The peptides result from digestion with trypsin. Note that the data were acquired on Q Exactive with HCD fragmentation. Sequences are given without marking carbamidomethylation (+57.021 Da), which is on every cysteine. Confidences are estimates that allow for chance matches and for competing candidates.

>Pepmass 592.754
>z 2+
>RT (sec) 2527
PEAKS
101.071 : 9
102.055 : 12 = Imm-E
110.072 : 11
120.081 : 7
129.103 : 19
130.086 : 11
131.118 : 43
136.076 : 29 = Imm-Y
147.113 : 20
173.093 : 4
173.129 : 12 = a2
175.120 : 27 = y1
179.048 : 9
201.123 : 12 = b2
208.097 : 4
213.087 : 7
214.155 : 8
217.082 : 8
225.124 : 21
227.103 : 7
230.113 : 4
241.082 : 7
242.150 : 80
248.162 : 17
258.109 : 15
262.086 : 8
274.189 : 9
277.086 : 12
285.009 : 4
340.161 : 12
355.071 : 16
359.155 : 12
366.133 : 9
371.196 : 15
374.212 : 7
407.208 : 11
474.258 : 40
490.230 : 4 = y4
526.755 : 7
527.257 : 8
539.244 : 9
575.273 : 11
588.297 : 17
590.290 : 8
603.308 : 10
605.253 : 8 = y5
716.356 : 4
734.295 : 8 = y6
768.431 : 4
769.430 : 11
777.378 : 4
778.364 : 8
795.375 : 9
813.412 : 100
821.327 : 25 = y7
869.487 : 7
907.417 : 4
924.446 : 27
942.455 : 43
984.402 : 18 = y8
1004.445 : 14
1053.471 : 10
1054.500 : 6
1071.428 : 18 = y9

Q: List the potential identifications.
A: ISYSQ[Deamidated]DAEDR, 99%